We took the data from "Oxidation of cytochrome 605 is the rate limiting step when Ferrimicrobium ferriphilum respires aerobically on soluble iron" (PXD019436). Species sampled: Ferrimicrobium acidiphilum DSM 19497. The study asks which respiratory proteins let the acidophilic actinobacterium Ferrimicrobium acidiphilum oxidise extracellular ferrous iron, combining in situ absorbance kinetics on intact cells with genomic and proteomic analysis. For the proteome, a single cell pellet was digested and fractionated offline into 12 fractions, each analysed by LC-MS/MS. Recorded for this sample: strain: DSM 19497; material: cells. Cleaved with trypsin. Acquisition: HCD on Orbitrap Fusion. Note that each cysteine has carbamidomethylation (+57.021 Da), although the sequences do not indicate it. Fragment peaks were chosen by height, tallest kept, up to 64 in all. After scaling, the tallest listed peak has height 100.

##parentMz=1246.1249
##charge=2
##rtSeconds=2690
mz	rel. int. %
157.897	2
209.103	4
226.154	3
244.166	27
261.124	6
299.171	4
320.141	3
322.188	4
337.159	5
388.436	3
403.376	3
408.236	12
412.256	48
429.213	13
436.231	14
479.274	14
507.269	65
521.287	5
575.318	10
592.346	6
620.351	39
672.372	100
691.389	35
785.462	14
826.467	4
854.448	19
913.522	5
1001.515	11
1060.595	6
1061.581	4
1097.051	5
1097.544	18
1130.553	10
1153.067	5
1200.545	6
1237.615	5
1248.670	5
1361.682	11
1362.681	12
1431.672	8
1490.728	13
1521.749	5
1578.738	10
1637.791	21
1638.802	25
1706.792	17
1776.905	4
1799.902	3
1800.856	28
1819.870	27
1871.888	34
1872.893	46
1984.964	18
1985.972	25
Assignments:
244.166 → y2 +PK
412.256 → y4 +PA
575.318 → y5 +Y
672.372 → y6 +P
785.462 → y7 +I
913.522 → y8 +Q
1060.595 → y9 +F
1361.682 → y11 +DW
1490.728 → y12 +E
1637.791 → y13 +F
1800.856 → y14 +Y
1871.888 → y15 +A
1984.964 → y16 +I
1097.051 → y18++ +HA
299.171 → b3 +VAQ
436.231 → b4 +H
507.269 → b5 +A
620.351 → b6 +I
691.389 → b7 +A
854.448 → b8 +Y
1001.515 → b9 +F
1130.553 → b10 +E
1431.672 → b12 +DW
1578.738 → b13 +F
1706.792 → b14 +Q
1819.870 → b15 +I
226.154 → y2-H2O
408.236 → a4
479.274 → a5
1237.615 → parent-NH3++
209.103 → internal-HA
261.124 → internal-PY
322.188 → internal-HAI
337.159 → internal-AQH
429.213 → internal-PYPA
1362.681 → y11 M+1
1638.802 → y13 M+1
1872.893 → y15 M+1
1985.972 → y16 M+1
ID: VAQHAIAYFEDWFQIPYPAPK 0.99
Modified residues: none | Precursor error: -0.8 ppm | Share of listed intensity explained: 91% | Bonds covered: 15 of 20 | Measured neutral mass: 2490.235 Da